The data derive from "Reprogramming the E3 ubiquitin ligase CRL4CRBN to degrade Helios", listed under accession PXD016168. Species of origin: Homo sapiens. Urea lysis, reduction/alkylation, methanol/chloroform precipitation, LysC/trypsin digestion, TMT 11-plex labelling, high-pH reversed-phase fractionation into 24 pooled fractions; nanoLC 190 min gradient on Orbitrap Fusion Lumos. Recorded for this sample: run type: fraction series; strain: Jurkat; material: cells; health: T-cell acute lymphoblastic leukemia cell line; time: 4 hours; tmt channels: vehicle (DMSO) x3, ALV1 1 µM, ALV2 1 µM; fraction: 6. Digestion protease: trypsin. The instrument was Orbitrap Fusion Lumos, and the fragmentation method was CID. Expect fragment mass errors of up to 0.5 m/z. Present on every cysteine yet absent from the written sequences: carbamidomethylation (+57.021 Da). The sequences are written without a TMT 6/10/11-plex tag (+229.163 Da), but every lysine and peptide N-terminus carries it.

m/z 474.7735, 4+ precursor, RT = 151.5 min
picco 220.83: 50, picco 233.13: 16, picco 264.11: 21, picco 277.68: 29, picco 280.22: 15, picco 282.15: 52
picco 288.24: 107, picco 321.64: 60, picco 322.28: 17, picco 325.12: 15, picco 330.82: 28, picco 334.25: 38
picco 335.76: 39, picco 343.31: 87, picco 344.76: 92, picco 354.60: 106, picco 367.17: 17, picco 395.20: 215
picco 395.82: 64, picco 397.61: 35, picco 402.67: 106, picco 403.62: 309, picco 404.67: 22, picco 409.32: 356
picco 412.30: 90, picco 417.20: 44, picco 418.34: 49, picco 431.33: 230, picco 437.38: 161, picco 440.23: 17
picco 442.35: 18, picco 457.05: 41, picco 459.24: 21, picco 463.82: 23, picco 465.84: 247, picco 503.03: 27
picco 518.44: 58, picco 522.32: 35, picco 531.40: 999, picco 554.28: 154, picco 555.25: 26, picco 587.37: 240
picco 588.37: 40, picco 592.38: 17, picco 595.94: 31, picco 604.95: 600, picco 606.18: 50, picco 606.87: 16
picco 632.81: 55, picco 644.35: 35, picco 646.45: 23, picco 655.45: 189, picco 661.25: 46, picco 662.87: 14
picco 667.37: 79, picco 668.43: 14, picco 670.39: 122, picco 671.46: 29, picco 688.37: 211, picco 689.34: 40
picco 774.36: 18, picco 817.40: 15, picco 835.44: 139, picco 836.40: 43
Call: LPFTFLSGHIHELR 0.99
Chemical formula: C87[13C]4H139N22[15N]O21; Theoretical neutral mass: 1895.0620 Da; Backbone bonds with an ion: 10 of 13; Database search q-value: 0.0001; Stretches of unproven order: P2-F3, L6-S7, L13-R14
Assignments:
picco 220.83: 50 [?], picco 233.13: 16 [?], picco 264.11: 21 [?], picco 277.68: 29 [y4^2], picco 280.22: 15 [?], picco 282.15: 52 [?]
picco 288.24: 107 [y2], picco 321.64: 60 [?], picco 322.28: 17 [?], picco 325.12: 15 [?], picco 330.82: 28 [?], picco 334.25: 38 [?]
picco 335.76: 39 [?], picco 343.31: 87 [b1], picco 344.76: 92 [b4^2], picco 354.60: 106 [y9^3], picco 367.17: 17 [?], picco 395.20: 215 [?]
picco 395.82: 64 [?], picco 397.61: 35 [?], picco 402.67: 106 [y6^2], picco 403.62: 309 [y10^3], picco 404.67: 22 [?], picco 409.32: 356 [?]
picco 412.30: 90 [a2], picco 417.20: 44 [y3], picco 418.34: 49 [?], picco 431.33: 230 [y7^2], picco 437.38: 161 [y11^3], picco 440.23: 17 [?]
picco 442.35: 18 [?], picco 457.05: 41 [?], picco 459.24: 21 [?], picco 463.82: 23 [?], picco 465.84: 247 [?], picco 503.03: 27 [?]
picco 518.44: 58 [?], picco 522.32: 35 [?], picco 531.40: 999 [y9^2], picco 554.28: 154 [y4], picco 555.25: 26 [y4 M+1], picco 587.37: 240 [b3]
picco 588.37: 40 [b3 M+1], picco 592.38: 17 [?], picco 595.94: 31 [?], picco 604.95: 600 [y10^2], picco 606.18: 50 [?], picco 606.87: 16 [?]
picco 632.81: 55 [?], picco 644.35: 35 [?], picco 646.45: 23 [?], picco 655.45: 189 [y11^2], picco 661.25: 46 [?], picco 662.87: 14 [?]
picco 667.37: 79 [y5], picco 668.43: 14 [y5 M+1], picco 670.39: 122 [b4-18], picco 671.46: 29 [b4-18 M+1], picco 688.37: 211 [b4], picco 689.34: 40 [b4 M+1]
picco 774.36: 18 [?], picco 817.40: 15 [?], picco 835.44: 139 [b5], picco 836.40: 43 [b5 M+1]